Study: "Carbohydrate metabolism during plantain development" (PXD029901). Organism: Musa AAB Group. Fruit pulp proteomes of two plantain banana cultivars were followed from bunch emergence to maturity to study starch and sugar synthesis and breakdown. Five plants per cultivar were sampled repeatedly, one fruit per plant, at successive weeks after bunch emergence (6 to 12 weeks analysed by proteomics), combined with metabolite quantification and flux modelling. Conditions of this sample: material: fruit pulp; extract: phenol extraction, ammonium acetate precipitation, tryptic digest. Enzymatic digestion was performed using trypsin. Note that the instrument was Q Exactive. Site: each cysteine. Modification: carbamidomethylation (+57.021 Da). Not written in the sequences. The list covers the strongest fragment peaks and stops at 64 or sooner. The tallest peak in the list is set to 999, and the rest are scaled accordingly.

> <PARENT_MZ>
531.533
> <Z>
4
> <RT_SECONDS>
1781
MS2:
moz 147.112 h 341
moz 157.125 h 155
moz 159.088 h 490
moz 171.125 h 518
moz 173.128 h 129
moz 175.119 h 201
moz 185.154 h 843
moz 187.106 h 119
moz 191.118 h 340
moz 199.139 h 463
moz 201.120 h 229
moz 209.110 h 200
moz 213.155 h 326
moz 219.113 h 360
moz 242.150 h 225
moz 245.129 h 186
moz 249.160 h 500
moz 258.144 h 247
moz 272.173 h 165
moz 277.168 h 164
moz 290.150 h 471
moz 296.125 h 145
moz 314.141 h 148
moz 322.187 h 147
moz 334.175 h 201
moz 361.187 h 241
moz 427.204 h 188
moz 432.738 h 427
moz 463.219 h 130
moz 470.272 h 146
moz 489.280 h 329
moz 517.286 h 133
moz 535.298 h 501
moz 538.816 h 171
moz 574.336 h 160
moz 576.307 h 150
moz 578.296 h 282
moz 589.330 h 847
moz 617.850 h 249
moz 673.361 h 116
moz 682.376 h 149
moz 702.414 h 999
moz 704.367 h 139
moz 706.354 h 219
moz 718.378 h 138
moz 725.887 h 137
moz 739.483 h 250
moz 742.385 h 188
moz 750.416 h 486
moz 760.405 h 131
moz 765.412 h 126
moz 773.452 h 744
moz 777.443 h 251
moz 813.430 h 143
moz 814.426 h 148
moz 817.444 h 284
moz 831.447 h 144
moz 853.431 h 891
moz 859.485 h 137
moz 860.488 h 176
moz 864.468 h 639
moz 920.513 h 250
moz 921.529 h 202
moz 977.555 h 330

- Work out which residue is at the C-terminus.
  Residue: lysine (K).

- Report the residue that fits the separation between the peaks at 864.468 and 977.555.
  A gap of 113.087 fits leucine or isoleucine (L/I), residue mass 113.084.

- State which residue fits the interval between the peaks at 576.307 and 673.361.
  Peak-to-peak difference 97.054; matches proline (P), residue mass 97.053.

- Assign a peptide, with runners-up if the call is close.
  LYGIEPSESAVLSGGKPGPHK
Confidence: firm

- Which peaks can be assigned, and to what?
  y1 at 147.112 | y3^2 at 191.118 | a2 at 249.160 | internal SAV at 258.144 | b3 at 334.175 | y9^2 at 432.738 | internal YGIE at 463.219 | y10^2 at 489.280 | y5 at 535.298 | y11^2 at 538.816 | y12^2 at 574.336 | b5 at 576.307 | y13^2 at 617.850 | b6 at 673.361 | y14^2 at 682.376 | y15^2 at 725.887 | b7-H2O at 742.385 | y8-NH3 at 760.405 | y16-H2O^2 at 765.412 | y8 at 777.443 | y9 at 864.468 | y10 at 977.555

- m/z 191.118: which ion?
  For m/z 191.118, the assignment is y3^2: the last 3 residues (PHK), charge 2+.

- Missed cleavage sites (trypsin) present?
  There are none.

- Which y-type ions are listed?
  y1, y3, y5, y8, y9, y10, y11, y12, y13, y14 and y15.

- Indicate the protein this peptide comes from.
  Cysteine synthase (GSMUA_133960.1, A0A8D7A8V8, Musa acuminata), residues 206 to 226 (shared; other genes: 1).